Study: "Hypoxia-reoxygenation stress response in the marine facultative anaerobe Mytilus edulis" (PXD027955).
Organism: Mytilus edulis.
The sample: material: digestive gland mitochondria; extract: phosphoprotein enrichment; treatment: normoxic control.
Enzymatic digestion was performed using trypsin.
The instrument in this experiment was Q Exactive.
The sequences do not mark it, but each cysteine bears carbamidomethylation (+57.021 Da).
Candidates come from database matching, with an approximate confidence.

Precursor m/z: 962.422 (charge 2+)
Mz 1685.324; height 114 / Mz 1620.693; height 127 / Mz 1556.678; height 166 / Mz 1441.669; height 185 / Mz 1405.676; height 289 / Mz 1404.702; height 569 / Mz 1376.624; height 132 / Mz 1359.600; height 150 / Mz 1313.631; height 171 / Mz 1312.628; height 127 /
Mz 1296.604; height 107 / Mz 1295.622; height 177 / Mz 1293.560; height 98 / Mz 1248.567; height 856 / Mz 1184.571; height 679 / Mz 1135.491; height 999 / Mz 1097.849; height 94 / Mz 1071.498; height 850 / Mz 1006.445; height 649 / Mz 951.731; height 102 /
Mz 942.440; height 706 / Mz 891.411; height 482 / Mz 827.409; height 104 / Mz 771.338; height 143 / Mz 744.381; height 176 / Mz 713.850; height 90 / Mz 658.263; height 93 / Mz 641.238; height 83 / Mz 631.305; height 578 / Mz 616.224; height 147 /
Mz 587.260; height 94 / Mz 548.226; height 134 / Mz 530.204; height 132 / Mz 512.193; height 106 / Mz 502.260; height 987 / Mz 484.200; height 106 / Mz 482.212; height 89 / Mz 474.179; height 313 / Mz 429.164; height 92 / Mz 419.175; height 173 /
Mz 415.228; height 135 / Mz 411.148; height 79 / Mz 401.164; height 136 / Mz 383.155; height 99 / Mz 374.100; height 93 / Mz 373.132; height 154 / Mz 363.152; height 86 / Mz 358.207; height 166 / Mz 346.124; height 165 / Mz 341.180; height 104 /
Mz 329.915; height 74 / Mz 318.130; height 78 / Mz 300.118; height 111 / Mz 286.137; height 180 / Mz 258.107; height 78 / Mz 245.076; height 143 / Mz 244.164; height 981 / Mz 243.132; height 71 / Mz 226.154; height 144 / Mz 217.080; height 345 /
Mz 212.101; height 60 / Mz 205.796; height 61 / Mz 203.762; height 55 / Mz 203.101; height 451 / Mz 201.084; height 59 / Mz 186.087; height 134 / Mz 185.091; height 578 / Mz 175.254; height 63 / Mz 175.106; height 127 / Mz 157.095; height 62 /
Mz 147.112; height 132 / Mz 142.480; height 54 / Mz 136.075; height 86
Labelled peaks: 147.112 [y1], 244.164 [y2], 358.207 [y3], 415.228 [y4], 502.260 [y5], 631.305 [y6], 744.381 [y7], 891.411 [y8], 1006.445 [y9], 1135.491 [y10], 1248.567 [y11], 1376.624 [y12], 1620.693 [y14], 203.101 [b2], 419.175 [b4], 548.226 [b5], 1293.560 [b11], 226.154 [y2-H2O], 341.180 [y3-NH3], 1184.571 [y11-CH4SO], 1312.628 [y12-CH4SO], 1359.600 [y12-NH3], 1441.669 [y13-CH4SO], 185.091 [b2-H2O], 286.137 [b3-H2O], 401.164 [b4-H2O], 530.204 [b5-H2O], 658.263 [b6-H2O], 771.338 [b7-H2O], 175.106 [a2], 212.101 [NP internal], 217.080 [TD internal], 243.132 [LE internal], 245.076 [DE internal], 258.107 [EQ internal], 300.118 [TTD-H2O internal], 318.130 [TTD internal], 346.124 [TDE internal], 373.132 [DEQ internal], 474.179 [TDEQ internal], 1313.631 [y12-CH4SO 13C]
Candidates, best first:
1) TTTDEQLEDM[+15.9949]LESGNPK, 90%
Modifications: oxidation on M10; Bond coverage: 15 of 16; Source protein: STX1A (MEDL_1266, A0A8S3PPB4); Stretches of unproven order: none